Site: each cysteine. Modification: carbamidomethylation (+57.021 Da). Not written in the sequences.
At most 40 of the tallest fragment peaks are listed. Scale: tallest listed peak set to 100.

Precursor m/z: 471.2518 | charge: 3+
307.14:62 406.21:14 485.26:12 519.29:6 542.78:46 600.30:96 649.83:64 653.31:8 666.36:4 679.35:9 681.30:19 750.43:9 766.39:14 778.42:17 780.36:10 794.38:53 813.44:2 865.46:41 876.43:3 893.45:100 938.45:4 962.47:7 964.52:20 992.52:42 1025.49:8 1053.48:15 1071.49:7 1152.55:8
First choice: LVDDRFFLVCK (99%)
PTMs: only the fixed ones; Molecular formula: C65H102N16O17S; Calculated mass: 1410.7330 Da; Mass error: +0.4 ppm; Matched intensity: 65%; Bonds covered: 9 of 10; Observed mass: 1410.734 Da; Residues the ladder does not order: C10-K11
Annotated peaks: 893.45 b7; 600.30 y9²⁺; 649.83 y10²⁺; 307.14 y2; 542.78 y8²⁺; 865.46 a7; 406.21 y3; 485.26 y7²⁺; 519.29 y4; 666.36 y5; 876.43 b7-NH3; 813.44 y6

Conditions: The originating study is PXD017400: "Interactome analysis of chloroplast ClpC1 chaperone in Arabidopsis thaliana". Origin (species): Arabidopsis thaliana. Sample conditions: material: rosette leaf, StrepTactin affinity eluate. Digestion enzyme: trypsin. Run on Q Exactive.